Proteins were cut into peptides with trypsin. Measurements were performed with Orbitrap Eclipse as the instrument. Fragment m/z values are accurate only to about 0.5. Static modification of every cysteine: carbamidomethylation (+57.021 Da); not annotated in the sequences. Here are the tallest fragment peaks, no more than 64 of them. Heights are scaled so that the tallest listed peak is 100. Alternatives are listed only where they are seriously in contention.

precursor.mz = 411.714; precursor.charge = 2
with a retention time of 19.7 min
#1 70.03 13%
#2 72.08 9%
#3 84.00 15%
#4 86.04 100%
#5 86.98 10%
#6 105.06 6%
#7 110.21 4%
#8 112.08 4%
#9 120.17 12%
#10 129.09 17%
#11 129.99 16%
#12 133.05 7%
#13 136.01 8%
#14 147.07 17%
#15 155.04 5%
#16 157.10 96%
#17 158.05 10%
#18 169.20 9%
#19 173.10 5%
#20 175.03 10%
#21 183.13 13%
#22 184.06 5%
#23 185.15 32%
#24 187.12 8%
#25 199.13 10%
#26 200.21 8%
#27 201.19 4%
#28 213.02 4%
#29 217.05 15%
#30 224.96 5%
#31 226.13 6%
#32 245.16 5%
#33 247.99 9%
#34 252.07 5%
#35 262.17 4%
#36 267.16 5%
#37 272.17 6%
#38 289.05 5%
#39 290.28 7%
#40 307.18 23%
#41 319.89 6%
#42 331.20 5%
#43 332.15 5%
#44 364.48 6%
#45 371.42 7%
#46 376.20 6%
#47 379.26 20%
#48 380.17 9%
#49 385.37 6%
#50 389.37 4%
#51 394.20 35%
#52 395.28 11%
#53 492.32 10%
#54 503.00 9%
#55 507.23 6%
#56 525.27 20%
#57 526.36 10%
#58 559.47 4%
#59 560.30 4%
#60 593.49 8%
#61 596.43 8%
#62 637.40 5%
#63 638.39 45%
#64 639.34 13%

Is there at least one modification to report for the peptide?
No modification to report.

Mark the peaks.
147.07 is y1 +K, 307.18 is y2 +C, 394.20 is y3 +S, 525.27 is y4 +M, 638.39 is y5 +L, 185.15 is b2 +AI, 129.09 is y1-H2O, 507.23 is y4-H2O, 157.10 is a2, 86.04 is imm. L/I, 395.28 is y3 13C, 639.34 is y5 13C

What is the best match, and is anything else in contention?
AILMSCK (0.99)

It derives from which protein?
COPI associated protein, putative (TGME49_260500, A0A125YRL0), residues 190 to 196.

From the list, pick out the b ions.
b2.

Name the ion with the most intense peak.
The identity of the m/z 86.04 peak is imm. L/I: the immonium ion of leucine or isoleucine.